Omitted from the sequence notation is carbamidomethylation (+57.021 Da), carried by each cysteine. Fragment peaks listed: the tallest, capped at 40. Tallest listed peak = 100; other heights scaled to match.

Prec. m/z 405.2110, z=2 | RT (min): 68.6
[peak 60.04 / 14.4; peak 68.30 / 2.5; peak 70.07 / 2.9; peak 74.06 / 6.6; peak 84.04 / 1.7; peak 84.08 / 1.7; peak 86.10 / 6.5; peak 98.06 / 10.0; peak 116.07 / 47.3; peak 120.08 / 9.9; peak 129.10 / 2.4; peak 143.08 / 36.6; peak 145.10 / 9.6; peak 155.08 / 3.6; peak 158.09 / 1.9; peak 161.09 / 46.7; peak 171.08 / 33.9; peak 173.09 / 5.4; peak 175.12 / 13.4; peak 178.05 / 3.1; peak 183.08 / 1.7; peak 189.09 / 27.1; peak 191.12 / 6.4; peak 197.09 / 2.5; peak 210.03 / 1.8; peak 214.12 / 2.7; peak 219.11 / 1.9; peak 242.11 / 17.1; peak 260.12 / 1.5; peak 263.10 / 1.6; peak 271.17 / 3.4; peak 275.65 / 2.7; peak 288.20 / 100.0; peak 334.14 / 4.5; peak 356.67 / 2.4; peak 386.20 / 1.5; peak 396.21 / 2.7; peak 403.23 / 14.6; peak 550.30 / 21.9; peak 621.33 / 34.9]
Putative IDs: {"STAFDIR": 0.99}
Modified residues: none
Calculated monoisotopic mass: 808.4079 Da
Matched intensity: 77%
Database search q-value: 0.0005
Termini: one end was not made by the enzyme
Residues whose order the peaks leave open: S1-T2
Ion assignments: 60.04 is a1+, 74.06 is imm T, 86.10 is imm L/I, 120.08 is imm F, 145.10 is int TA-CO, 155.08 is int TA-H2O, 158.09 is y1-NH3+, 161.09 is a2+, 171.08 is b2-H2O+, 173.09 is int TA, 175.12 is y1+, 189.09 is b2+, 191.12 is int AF-CO, 219.11 is int AF, 242.11 is b3-H2O+, 260.12 is b3+, 263.10 is int FD, 271.17 is y2-NH3+, 275.65 is y4++, 288.20 is y2+, 334.14 is int AFD, 386.20 is y3-NH3+, 396.21 is precursor-H2O++, 403.23 is y3+, 550.30 is y4+, 621.33 is y5+

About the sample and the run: The study's record names Homo sapiens and Mus musculus. The proteins had been digested by trypsin. The instrument used was Q Exactive.